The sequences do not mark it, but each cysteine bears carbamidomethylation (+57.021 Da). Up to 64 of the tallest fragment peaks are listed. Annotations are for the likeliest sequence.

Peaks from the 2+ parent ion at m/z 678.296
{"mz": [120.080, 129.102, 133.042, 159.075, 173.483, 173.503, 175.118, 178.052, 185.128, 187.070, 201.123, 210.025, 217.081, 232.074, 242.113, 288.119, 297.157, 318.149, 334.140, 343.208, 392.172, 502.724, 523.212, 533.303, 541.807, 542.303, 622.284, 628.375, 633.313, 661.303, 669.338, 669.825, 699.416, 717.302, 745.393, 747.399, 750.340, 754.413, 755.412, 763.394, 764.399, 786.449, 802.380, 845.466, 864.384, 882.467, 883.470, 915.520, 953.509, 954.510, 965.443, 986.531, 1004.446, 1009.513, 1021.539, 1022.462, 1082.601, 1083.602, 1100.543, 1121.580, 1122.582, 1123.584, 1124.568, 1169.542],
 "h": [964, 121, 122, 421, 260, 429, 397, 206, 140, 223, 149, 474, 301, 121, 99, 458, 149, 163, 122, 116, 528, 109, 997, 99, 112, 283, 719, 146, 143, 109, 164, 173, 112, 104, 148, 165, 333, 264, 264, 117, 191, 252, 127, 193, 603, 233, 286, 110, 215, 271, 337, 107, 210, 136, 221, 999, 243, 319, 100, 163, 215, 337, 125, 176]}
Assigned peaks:
- 175.12: y1
- 392.17: y3
- 523.21: y4
- 622.28: y5
- 750.34: y6
- 864.38: y7
- 965.44: y8
- 1022.46: y9
- 187.07: b2
- 334.14: b3
- 1004.45: y9-H2O
- 502.72: y9-H2O 2+
- 159.08: a2
- 120.08: immonium F
- 133.04: immonium C(cam)
Proposed sequence: DAFGTNQVMGCR, confident
Intensity explained: 42%
Cleavages seen: 9 of 11
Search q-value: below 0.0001
Species: Mus musculus

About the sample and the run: This one is from Mus musculus. Cells lysed in 4% sodium deoxycholate, reduced with DTT, alkylated with iodoacetamide, trypsin digested overnight, SDC removed by TFA precipitation, desalted on Oasis HLB µElution plate; LC-MS/MS on Orbitrap Fusion Lumos. The sample was digested using trypsin. The mass spectrometer used was Orbitrap Fusion Lumos, with HCD as the fragmentation method.